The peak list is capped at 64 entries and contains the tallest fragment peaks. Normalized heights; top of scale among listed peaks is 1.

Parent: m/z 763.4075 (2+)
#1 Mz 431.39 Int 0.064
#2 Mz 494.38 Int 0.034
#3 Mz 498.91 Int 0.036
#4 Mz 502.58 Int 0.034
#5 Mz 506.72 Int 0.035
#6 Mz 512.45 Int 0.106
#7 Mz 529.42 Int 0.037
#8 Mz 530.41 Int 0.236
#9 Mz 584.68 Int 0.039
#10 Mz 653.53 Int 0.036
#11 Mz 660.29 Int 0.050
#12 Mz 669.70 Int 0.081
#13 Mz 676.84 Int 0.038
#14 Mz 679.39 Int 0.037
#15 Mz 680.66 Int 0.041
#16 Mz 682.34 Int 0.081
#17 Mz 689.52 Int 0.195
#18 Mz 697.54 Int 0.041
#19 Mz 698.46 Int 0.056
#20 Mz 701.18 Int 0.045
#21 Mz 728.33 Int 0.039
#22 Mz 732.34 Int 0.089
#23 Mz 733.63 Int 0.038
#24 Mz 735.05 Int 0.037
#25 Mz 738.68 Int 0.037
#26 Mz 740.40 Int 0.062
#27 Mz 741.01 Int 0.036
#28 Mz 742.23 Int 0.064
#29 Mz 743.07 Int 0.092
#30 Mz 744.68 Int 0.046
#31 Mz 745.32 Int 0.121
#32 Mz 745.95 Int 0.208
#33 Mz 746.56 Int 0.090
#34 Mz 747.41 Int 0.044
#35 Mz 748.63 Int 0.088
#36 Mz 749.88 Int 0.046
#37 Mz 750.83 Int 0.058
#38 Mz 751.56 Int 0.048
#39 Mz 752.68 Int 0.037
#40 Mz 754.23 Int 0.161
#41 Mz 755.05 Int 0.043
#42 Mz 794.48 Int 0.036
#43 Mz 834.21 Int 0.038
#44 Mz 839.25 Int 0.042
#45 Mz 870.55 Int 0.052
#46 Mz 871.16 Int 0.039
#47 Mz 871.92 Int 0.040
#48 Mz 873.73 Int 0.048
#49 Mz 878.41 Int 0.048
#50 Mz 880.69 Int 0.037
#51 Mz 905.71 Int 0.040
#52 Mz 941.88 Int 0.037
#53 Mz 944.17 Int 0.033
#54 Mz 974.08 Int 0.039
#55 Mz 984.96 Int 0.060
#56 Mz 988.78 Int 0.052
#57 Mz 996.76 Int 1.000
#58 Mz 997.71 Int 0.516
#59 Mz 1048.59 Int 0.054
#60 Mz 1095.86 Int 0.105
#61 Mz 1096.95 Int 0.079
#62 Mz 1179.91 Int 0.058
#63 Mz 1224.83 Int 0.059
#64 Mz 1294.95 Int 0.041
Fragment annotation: nothing assigned
Best hit: no peptide assigned

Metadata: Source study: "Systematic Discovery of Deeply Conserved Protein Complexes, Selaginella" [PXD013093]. Taxon: Selaginella moellendorffii. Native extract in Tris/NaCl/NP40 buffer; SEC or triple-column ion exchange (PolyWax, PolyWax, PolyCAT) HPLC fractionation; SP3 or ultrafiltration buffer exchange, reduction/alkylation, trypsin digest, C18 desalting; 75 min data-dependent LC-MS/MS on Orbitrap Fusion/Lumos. Conditions of this sample: run type: fraction series; material: green tissue; extract: native protein extract, size exclusion chromatography; fraction: SEC fraction 06. The proteins had been digested by trypsin. The instrument used was Orbitrap Fusion Lumos. Fragment masses are of low resolution, good to about 0.5 m/z.